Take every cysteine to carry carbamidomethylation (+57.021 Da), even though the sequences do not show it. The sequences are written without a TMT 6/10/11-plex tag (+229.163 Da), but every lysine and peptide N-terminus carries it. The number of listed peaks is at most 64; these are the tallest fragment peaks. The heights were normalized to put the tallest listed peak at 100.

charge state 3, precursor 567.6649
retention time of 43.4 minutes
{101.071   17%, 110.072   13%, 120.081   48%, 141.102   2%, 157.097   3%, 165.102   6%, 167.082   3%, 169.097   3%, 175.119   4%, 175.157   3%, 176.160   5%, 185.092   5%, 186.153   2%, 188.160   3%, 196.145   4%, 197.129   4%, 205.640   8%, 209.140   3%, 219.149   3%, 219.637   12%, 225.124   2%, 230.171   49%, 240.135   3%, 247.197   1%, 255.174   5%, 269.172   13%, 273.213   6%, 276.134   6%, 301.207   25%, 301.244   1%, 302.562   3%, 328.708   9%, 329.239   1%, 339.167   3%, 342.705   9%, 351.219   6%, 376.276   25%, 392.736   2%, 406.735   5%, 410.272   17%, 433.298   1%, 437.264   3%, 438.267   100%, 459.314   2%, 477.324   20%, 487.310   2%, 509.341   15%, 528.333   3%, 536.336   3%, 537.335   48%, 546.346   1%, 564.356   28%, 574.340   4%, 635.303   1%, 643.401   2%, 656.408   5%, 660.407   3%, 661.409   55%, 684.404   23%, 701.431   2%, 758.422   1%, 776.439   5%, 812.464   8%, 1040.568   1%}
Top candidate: AHVFQIDPSTK [0.99]
Calculated mass: 1699.9663 Da; Bonds covered: 10 of 10; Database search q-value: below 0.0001; Precursor neutral mass: 1699.973 Da
Fragment annotation: 101.07 is imm Q; 110.07 is imm H; 120.08 is imm F; 157.10 is internal PS-CO; 167.08 is internal PS-H2O; 185.09 is internal PS; 219.64 is b2^2; 230.17 is tag ion; 269.17 is b3^2; 273.21 is a1; 276.13 is internal FQ; 301.21 is b1; 342.71 is b4^2; 376.28 is y1; 406.74 is b5^2; 410.27 is a2; 438.27 is b2; 459.31 is y2-H2O; 477.32 is y2; 509.34 is a3; 537.34 is b3; 546.35 is y3-H2O; 564.36 is y3; 643.40 is y4-H2O; 656.41 is a4; 661.41 is y4; 684.40 is b4; 758.42 is y5-H2O; 776.44 is y5; 812.46 is b5; 1040.57 is b7

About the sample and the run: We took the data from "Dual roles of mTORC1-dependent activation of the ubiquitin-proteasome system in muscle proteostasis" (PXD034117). Origin (species): Mus musculus. Digestion: trypsin. Measurements were performed with Q Exactive HF as the instrument.